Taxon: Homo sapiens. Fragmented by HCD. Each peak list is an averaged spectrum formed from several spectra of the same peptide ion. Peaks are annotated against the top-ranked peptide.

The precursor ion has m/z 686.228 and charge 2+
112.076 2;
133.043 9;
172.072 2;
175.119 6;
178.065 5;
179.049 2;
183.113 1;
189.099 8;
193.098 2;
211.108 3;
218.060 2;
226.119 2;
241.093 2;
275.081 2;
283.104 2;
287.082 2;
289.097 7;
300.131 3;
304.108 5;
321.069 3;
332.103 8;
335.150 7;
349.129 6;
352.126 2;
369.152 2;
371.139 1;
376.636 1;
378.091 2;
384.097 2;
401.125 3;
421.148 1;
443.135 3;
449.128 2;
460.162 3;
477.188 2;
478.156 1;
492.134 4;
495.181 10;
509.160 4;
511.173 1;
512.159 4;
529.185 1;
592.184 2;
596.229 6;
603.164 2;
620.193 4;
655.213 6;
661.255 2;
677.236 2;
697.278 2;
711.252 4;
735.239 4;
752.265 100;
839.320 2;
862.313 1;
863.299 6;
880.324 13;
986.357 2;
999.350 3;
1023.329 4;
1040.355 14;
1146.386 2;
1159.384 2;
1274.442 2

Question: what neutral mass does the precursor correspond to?
1370.441 Da; that is (m/z − 1.00728) times 2.

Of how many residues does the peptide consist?
Its length is 11 residues.

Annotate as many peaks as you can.
y(1)+ (175.119) | y(2)+ (335.150) | y(3)+ (495.181) | y(4)+ (655.213) | y(5)+ (752.265) | y(5)++ (376.636) | y(6)+ (880.324) | y(7)+ (1040.355) | b(3)+ (172.072) | b(4)+ (332.103) | b(5)+ (492.134) | b(6)+ (620.193) | y(3)-NH3+ (478.156) | y(5)-NH3+ (735.239) | y(6)-NH3+ (863.299) | y(7)-NH3+ (1023.329) | y(8)-NH3++ (592.184) | b(6)-NH3+ (603.164) | a(4)+ (304.108) | internal GC(+57.02) (218.060) | internal QP (226.119) | internal GGC(+57.02) (275.081) | internal C(+57.02)Q (289.097) | internal C(+57.02)C(+57.02) (321.069) | internal GC(+57.02)C(+57.02) (378.091) | internal C(+57.02)C(+57.02)Q (449.128) | immonium C(cam) (133.043)

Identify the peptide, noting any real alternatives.
1) GGGC(+57.02)C(+57.02)QPC(+57.02)C(+57.02)C(+57.02)R, confident